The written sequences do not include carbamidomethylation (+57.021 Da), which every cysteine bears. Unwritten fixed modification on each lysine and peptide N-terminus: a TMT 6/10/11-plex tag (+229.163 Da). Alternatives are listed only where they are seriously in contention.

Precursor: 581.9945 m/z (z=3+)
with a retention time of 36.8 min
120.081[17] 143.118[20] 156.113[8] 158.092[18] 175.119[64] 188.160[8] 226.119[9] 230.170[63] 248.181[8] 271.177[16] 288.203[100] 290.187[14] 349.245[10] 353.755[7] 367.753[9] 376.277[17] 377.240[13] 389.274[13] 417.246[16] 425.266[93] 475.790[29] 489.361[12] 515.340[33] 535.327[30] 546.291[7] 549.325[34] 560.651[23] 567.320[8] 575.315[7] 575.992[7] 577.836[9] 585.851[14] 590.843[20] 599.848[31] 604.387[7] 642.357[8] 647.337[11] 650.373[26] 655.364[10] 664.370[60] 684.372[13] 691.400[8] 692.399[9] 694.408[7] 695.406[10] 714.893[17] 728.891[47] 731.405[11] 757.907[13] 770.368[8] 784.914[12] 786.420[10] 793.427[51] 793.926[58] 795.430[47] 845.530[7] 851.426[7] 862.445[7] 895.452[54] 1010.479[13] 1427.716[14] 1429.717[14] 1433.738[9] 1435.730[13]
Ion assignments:
mz,ion
175.119,y1+
288.203,y2+
417.246,y3+
546.291,y4+
647.337,y5+
895.452,y7+
1010.479,y8+
684.372,y9++
377.240,b1+
367.753,b2++
425.266,b3++
475.790,b4++
549.325,b5++
599.848,b6++
664.370,b7++
728.891,b8++
158.092,y1-NH3+
271.177,y2-NH3+
590.843,b6-H2O++
655.364,b7-H2O++
349.245,a1+
575.992,parent-H2O+++
120.081,Imm-F
230.170,tag ion
Best candidate: FKDTFTEELR (prob. 0.99)
Calculated monoisotopic mass: 1742.9609 Da
Matched intensity: 55%
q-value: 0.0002
From protein: RCG63619 (Ncbp2as2, A6IRV0)
Measured neutral mass: 1742.962 Da

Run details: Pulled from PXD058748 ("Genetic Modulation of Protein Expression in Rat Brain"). Sample source (organism): Rattus norvegicus. Sample details: material: whole brain. Protein digestion was performed with trypsin. Acquisition details: instrument Orbitrap Fusion, fragmentation HCD.